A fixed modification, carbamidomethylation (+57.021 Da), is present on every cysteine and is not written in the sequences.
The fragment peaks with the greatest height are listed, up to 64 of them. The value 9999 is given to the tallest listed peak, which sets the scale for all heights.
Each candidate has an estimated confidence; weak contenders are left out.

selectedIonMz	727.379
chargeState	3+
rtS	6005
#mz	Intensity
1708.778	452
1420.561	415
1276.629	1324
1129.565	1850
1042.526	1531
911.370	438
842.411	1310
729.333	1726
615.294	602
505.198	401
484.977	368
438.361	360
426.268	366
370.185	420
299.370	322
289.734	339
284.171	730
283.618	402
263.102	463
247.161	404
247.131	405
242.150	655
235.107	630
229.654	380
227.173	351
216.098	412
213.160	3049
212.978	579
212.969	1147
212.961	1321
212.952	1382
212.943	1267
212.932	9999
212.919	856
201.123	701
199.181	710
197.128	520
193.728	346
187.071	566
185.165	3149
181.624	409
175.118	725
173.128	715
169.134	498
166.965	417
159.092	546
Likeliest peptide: VLLQNTSFFSSLLNEMAHK at M+1
How sure: 0.90
Modified residues: none; Molecular formula: C98H155N25O29S; Backbone bonds with an ion: 8 of 18; Protein: Importin-11 (IPO11, Q9UI26); Protein positions: 798-816; Taxon: Homo sapiens; Neutral mass: 2179.115 Da (M+1 peak); Order not fixed by the main ion series: V1-L2, L3-F8, S11-L12, E15-A17, H18-K19
Ion assignments: 185.17 -> a2; 213.16 -> b2; 284.17 -> y2; 615.29 -> y5; 729.33 -> y6; 842.41 -> y7; 1042.53 -> y9; 1129.57 -> y10; 1276.63 -> y11; 1708.78 -> y15-NH3

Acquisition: Sample: Homo sapiens. Recorded for this sample: strain: primary adipose-derived stem cells; medium: StemPro E8 serum- and albumin-free medium; time: 24 h preconditioning; method: nanoUPLC C18 reversed phase, Q Exactive Plus, positive mode, label-free. The protease here was trypsin. Fragmentation: HCD.